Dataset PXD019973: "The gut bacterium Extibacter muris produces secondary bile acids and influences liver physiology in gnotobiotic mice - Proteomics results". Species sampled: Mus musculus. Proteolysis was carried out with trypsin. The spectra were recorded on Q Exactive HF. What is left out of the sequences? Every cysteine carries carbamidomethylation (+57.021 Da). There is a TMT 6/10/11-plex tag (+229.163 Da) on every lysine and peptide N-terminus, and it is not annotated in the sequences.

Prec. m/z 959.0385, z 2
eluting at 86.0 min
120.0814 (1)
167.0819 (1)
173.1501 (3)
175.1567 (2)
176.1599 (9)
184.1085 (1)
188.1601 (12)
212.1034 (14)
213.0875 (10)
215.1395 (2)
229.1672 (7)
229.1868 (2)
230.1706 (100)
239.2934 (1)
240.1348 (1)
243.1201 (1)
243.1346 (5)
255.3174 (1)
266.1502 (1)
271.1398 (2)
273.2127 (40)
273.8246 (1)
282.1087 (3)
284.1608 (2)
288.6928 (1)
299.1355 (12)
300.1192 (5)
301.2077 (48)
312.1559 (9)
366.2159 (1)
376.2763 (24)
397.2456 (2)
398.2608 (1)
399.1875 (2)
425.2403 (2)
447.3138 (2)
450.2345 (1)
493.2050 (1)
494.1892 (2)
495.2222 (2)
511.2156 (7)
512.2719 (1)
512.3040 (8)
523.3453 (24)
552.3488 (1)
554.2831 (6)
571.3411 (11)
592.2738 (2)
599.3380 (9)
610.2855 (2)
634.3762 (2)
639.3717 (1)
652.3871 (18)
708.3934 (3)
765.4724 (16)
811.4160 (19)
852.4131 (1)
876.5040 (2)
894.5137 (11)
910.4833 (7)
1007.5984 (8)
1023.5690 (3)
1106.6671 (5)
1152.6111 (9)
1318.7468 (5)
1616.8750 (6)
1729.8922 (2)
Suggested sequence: APNSPDVLEIEFK (secure, 99%)
Modifications: only the fixed ones
Elemental formula: C82[13C]8H143N17[15N]2O26
Theoretical neutral mass: 1916.0661 Da
Neutral mass: 1916.062 Da
Fragment annotation: 376.2763: y1, 523.3453: y2, 652.3871: y3, 765.4724: y4, 894.5137: y5, 1007.5984: y6, 1106.6671: y7, 1318.7468: y9, 1616.8750: y12, 301.2077: b1, 398.2608: b2, 512.3040: b3, 599.3380: b4, 811.4160: b6, 910.4833: b7, 1023.5690: b8, 1152.6111: b9, 634.3762: y3-H2O, 876.5040: y5-H2O, 273.2127: a1, 571.3411: a4, 184.1085: internal PN-CO, 212.1034: internal PN, 213.0875: internal PD, 215.1395: internal LE-CO, 243.1346: internal LE, 282.1087: internal SPD-H2O, 299.1355: internal PNS, 300.1192: internal SPD, 312.1559: internal PDV, 399.1875: internal SPDV, 425.2403: internal PDVL, 511.2156: internal PNSPD, 554.2831: internal PDVLE, 610.2855: internal PNSPDV, 120.0814: immonium F, 230.1706: tag ion